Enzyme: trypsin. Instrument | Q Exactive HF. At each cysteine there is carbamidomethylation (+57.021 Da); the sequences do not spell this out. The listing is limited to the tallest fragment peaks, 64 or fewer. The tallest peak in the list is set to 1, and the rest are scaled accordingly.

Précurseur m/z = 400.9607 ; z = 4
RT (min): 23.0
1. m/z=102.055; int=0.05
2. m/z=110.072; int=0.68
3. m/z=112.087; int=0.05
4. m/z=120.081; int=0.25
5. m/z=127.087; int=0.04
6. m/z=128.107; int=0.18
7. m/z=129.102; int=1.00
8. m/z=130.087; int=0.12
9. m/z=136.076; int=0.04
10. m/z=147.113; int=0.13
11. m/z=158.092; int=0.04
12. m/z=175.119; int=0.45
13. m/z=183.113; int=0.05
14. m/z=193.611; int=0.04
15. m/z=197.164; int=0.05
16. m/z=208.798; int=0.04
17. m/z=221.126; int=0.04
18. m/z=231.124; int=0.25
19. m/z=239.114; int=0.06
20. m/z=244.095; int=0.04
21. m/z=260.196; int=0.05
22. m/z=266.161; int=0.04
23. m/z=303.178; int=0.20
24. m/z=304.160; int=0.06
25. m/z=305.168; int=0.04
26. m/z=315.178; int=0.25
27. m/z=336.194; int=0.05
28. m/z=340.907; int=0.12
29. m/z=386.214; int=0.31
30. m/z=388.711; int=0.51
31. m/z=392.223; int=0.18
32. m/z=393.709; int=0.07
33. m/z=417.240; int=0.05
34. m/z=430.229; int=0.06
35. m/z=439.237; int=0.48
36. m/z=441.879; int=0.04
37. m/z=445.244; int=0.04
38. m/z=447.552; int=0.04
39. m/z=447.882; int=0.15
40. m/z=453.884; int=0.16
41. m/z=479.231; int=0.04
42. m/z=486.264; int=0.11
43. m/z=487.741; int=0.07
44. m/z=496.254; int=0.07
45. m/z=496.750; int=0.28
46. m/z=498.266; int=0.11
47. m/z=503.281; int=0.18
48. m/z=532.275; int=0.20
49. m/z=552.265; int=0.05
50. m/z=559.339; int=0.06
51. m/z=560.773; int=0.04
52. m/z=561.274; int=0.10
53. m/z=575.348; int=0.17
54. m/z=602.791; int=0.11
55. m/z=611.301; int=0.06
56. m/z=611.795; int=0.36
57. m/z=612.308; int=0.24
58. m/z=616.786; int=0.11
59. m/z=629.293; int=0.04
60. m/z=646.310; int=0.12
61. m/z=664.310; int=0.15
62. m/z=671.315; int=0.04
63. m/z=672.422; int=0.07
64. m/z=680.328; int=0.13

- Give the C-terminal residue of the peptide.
  Arginine, symbol R.

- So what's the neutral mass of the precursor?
  1599.814 Da. Working: subtract the proton mass 1.00728 from the m/z, then multiply by 4.

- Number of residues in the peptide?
  14 amino acid residues.

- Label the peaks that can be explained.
    102.055 imm. E
  110.072 imm. H
  112.087 imm. R-NH3
  120.081 imm. F
  127.087 b3^3+
  158.092 y1-NH3
  175.119 y1
  193.611 y4^2+
  239.114 HT internal
  266.161 KH internal
  305.168 b5^2+
  315.178 y6^2+
  386.214 y4
  388.711 y7^2+
  430.229 y8-H2O^2+
  439.237 y8^2+
  453.884 y12^3+
  487.741 y9-H2O^2+
  496.254 KHTE internal
  496.750 y9^2+
  552.265 y10-H2O^2+
  561.274 y10^2+
  602.791 y11-H2O^2+
  611.795 y11^2+
  671.315 y12-H2O^2+
  680.328 y12^2+

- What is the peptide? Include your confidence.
  LKHTEN[+0.9840]TFSRPGGR
Chance of being right: 98%

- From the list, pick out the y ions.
  y1, y4, y6, y7, y8, y9, y10, y11 and y12.